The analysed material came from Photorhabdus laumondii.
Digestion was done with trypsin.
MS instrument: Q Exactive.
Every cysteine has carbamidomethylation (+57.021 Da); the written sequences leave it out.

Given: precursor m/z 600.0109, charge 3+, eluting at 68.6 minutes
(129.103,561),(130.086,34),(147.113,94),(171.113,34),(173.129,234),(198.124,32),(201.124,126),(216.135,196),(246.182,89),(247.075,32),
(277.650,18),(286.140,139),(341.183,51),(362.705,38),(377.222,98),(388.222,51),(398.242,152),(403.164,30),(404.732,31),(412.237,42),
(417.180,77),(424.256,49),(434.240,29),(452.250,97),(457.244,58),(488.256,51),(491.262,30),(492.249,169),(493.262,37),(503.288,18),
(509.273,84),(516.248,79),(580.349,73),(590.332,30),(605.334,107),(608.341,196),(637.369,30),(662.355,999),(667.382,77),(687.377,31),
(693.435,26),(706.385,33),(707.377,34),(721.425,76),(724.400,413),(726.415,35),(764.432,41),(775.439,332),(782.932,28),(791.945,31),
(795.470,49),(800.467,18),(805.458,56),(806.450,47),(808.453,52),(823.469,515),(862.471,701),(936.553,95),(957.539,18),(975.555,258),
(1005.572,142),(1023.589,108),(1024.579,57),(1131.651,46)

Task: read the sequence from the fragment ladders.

Precursor m/z 600.0109 at 3+ works out to 1797.011 Da neutral mass.

y ladder, read from the C-terminal end, beginning with water plus a proton (19.018):
y1 147.113: +128.095 = K
y2 246.182: +99.069 = V
y3 377.222: +131.040 = M
y4 492.249: +115.027 = D
y5 605.334: +113.085 = L/I
y6 662.355: +57.021 = G
y7 775.439: +113.084 = L/I
y8 862.471: +87.032 = S
y9 975.555: +113.084 = L/I
y? 1131.651: +156.096 = tentatively R, or G + V, order unknown
MH+ - last y ion: 666.37 = an unresolved gap

With a proton (1.007) as the starting point, the b ladder from the N-terminus reads:
b2 216.135: +215.128 = tentatively K + S, order unknown
b? 457.244: +241.109 = an unresolved gap
b? 667.382: +210.138 = tentatively L/I + P, order unknown
b? 724.400: +57.018 = G
b? 823.469: +99.069 = V
b? 936.553: +113.084 = L/I
b? 1023.589: +87.036 = S

That gives [gap 215.128][gap 241.109][gap 210.138]GVLSLGLDMVK; these steps do not settle the rest. I and L are not distinguished.

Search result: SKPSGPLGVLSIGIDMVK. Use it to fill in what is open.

215.128 Da is SK, whose residues add up to 215.127.
241.109 Da is PSG, whose residues add up to 241.106.
210.138 Da is PL, whose residues add up to 210.137.
The whole peptide comes to 1797.007 Da, against 1797.011 measured.

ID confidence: 99%
Peak annotations: 129.10 = y1-H2O, 130.09 = y1-NH3, 147.11 = y1, 171.11 = internal LG, 173.13 = internal LS-CO, 198.12 = b2-H2O, 201.12 = internal LS, 216.14 = b2, 246.18 = y2, 247.08 = internal DM, 277.65 = b6++, 286.14 = internal GID, 362.71 = b8++, 377.22 = y3, 388.22 = y7++, 412.24 = b9++, 417.18 = internal GIDM, 452.25 = internal PSGPL, 457.24 = b5, 492.25 = y4, 503.29 = b11-H2O++, 509.27 = internal PSGPLG, 605.33 = y5, 662.36 = y6, 667.38 = b7, 706.39 = b8-H2O, 707.38 = b8-NH3, 724.40 = b8, 775.44 = y7, 791.95 = y16++, 795.47 = a9, 805.46 = b9-H2O, 806.45 = b9-H2O isotope, 823.47 = b9, 862.47 = y8, 936.55 = b10, 957.54 = y9-H2O, 975.56 = y9, 1005.57 = b11-H2O, 1023.59 = b11, 1024.58 = b11 isotope, 1131.65 = y11